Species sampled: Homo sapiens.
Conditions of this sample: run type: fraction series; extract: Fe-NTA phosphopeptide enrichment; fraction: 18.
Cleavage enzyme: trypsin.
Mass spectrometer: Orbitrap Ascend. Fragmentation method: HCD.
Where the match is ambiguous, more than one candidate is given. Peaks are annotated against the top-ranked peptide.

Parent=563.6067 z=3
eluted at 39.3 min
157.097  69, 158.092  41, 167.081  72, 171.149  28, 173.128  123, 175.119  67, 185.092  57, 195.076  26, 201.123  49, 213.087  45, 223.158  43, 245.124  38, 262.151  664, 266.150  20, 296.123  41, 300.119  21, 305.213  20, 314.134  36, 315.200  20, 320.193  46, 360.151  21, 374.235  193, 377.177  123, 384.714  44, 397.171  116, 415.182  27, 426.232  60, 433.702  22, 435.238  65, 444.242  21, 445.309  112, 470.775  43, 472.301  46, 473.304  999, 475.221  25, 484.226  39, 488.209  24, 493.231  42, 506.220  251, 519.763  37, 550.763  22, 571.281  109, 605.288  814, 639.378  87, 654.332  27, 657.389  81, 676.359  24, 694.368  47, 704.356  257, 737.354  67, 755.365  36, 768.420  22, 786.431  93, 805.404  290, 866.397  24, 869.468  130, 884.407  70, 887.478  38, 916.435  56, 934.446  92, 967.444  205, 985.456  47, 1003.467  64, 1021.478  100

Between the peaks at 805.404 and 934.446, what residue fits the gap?
Measured gap 129.042 versus residue mass 129.043: a match to glutamate (E).

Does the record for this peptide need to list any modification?
Yes, it carries a TMTpro tag on the N-terminus and phosphorylation on S1.

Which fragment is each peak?
y1 +R at 175.119, y2 +S at 262.151, y3 +D at 377.177, y4 +E at 506.220, y5 +V at 605.288, y6 +V at 704.356, y7 +T at 805.404, y8 +E at 934.446, y9 +S at 1021.478, b2 +(tmtpro)-S(ph)V at 571.281, b4 +PS at 755.365, b5 +E at 884.407, b6 +T at 985.456, y1-17 at 158.092, y2-17 at 245.124, y3-17 at 360.151, y4-18 at 488.209, y8-18 at 916.435, y9-18 at 1003.467, y10-18^2 at 550.763, b2-98 at 473.304, b4-98 at 657.389, b4-18 at 737.354, b5-98 at 786.431, b5-18 at 866.397, b6-98 at 887.478, b6-18 at 967.444, int. PS-28 at 157.097, int. PS-18 at 167.081, int. TV-28 at 173.128, int. PS at 185.092, int. TV at 201.123, int. PSE-18 at 296.123, int. PSE at 314.134, int. PSET at 415.182, intact tag at 305.213

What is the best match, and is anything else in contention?
(tmtpro)-S(ph)VPSETVVEDSR
Estimated confidence: 99%

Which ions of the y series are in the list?
y1, y2, y3, y4, y5, y6, y7, y8 and y9.

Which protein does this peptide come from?
Microtubule-associated protein 2 (MAP2, P11137), residues 833 to 844.